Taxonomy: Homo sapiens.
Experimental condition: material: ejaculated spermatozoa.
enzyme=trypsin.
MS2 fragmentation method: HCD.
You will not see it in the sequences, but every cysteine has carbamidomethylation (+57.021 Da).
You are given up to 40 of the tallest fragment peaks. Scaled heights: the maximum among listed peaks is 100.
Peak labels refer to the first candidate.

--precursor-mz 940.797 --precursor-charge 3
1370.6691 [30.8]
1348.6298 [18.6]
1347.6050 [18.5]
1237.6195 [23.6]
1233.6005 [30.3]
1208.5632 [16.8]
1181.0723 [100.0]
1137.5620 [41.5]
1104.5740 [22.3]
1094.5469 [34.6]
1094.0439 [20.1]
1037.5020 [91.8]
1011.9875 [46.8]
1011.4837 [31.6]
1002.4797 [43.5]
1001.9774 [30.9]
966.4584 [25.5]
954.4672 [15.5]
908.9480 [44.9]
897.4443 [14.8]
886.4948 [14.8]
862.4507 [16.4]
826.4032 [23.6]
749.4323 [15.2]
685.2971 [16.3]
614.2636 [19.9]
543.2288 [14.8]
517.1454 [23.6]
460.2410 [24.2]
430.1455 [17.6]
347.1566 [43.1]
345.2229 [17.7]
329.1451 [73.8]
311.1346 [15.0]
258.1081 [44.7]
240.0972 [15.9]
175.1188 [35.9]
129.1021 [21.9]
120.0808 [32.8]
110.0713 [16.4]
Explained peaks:
y21++	1181.0723
y18++	1037.5020
b4-H2O	329.1451
y15++	908.9480
b3-H2O	258.1081
y17++ isotope	1002.4797
b4	347.1566
y20++	1137.5620
y1	175.1188
y19++ isotope	1094.5469
imm F	120.0808
y17++	1001.9774
y11	1370.6691
y10	1233.6005
y16++	966.4584
b5	460.2410
y22++	1237.6195
y9	1104.5740
y19++	1094.0439
y3	345.2229
y7	862.4507
imm H	110.0713
Peptide matches:
1) SSTAISSIAADGEFLHELEEKMEVAR	0.99
Mods: none
Formula: C120H194N32O44S
Intensity explained: 70%
Backbone bonds with an ion: 14 of 25
Source protein: Nuclear pore complex protein Nup155 (NUP155, O75694)
Protein's organism: Homo sapiens
Order not fixed by the main ion series: S1-A4, G12-L15, L18-E19, E20-E23, V24-A25